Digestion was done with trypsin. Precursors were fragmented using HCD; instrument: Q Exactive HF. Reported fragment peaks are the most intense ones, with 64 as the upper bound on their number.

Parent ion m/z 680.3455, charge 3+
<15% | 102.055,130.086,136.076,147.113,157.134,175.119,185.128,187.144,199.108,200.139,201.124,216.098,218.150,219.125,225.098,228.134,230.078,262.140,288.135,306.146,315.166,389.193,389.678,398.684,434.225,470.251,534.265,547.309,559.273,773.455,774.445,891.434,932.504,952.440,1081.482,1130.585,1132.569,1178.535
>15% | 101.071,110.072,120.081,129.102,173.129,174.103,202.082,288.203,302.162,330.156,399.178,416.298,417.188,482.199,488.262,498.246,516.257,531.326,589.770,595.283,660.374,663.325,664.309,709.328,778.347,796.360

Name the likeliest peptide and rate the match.
HSQELNSINDQLEN(deam)LRK, very high

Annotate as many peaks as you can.
101.071: immonium Q, 102.055: immonium E, 110.072: immonium H, 129.102: y(1)-H2O, 130.086: y(1)-NH3, 147.113: y(1), 200.139: y(3)-NH3²⁺, 225.098: b(2), 315.166: internal-LNS, 389.678: b(7)-H2O²⁺, 398.684: b(7)²⁺, 416.298: y(3), 482.199: b(4), 531.326: y(4), 595.283: b(5), 660.374: y(5), 709.328: b(6), 773.455: y(6), 778.347: b(7)-H2O, 796.360: b(7), 891.434: b(8)-H2O, 1130.585: y(9)

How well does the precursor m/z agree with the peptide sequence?
The error is +3.3 ppm, given a calculated m/z of 680.3433.

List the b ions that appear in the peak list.
b2, b4, b5, b6 and b7.